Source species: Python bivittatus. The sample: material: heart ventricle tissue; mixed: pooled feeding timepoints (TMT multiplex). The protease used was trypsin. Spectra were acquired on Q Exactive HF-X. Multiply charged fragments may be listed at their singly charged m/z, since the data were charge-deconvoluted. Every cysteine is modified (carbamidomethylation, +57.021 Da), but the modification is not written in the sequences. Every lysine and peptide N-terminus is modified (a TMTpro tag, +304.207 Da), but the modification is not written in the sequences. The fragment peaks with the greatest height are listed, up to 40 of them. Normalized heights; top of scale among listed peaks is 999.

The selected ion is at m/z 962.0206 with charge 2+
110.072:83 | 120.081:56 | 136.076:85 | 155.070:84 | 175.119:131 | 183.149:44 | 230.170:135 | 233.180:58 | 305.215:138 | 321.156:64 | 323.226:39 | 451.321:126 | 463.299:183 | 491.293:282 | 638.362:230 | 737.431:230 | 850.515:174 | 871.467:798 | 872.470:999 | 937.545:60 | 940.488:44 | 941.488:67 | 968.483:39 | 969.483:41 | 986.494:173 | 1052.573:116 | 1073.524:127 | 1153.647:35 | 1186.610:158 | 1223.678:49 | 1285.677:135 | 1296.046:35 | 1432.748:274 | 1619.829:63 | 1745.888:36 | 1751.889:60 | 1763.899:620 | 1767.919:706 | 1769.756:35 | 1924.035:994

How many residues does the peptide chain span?
A total of 13 residues.

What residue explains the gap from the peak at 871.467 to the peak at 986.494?
The two peaks differ by 115.027; this matches asparagine (N) with deamidation, residue mass 115.027.

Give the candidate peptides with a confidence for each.
1. WFVLSN(deam)GLLSYYR - 99%

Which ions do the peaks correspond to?
120.081 (imm. F) | 136.076 (imm. Y) | 175.119 (y1) | 305.215 (whole tag) | 321.156 (y2-NH3) | 463.299 (a1) | 491.293 (b1) | 638.362 (b2) | 737.431 (b3) | 850.515 (b4) | 871.467 (y7) | 937.545 (b5) | 968.483 (y8-H2O) | 969.483 (y8-H2O 13C) | 986.494 (y8) | 1052.573 (b6) | 1073.524 (y9) | 1186.610 (y10) | 1285.677 (y11) | 1432.748 (y12)

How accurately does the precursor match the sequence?
That is an error of +0.2 ppm, since the calculated m/z is 962.0204.

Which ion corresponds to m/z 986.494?
m/z 986.494 is due to y8, that is, the last 8 residues (NGLLSYYR), charge 1+.